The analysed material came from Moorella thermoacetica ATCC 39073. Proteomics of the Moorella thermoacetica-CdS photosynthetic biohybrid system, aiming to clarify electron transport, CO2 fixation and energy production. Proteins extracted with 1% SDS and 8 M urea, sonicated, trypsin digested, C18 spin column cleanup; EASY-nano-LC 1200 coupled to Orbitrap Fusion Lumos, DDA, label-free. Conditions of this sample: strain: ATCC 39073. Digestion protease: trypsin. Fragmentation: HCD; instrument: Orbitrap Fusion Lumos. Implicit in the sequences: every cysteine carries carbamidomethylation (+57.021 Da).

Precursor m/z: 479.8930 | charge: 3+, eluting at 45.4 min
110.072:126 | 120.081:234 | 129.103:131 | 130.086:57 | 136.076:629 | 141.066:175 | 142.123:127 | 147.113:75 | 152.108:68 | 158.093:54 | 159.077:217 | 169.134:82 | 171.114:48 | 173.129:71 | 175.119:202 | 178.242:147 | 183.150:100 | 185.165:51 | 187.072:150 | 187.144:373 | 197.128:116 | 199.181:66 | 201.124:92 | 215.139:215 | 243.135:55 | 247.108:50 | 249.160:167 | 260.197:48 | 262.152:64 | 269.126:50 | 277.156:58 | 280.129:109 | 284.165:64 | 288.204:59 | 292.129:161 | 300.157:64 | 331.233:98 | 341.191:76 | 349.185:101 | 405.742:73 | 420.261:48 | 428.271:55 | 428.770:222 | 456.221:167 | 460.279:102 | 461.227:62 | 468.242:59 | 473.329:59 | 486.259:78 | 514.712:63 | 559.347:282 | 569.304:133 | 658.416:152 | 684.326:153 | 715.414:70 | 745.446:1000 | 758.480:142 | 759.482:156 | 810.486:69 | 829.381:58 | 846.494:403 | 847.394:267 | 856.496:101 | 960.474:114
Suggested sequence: GEGAYLYDIDGHK
Estimated probability: 0.99
Mods: none
Formula: C64H92N16O22
Theoretical neutral mass: 1436.6572 Da
Share of listed intensity explained: 28%
Bond coverage: 8 of 12
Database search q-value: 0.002
Neutral mass: 1436.657 Da
Residues the ladder does not order: G1-E2, G3-Y5, G11-H12
Assignments:
- 147.113: y1
- 341.191: y3
- 456.221: y4
- 569.304: y5
- 684.326: y6
- 847.394: y7
- 960.474: y8
- 187.072: b2
- 129.103: y1-H2O
- 130.086: y1-NH3
- 829.381: y7-H2O
- 159.077: a2
- 292.129: internal-GAY
- 110.072: immonium H
- 136.076: immonium Y
Probable co-eluting peptide: LTSVVEALK (2+, m/z 480.29): b2 215.139, y2 260.197, y3 331.233, y4 460.279, y5 559.347, y6 658.416, y7 745.446, y8 846.494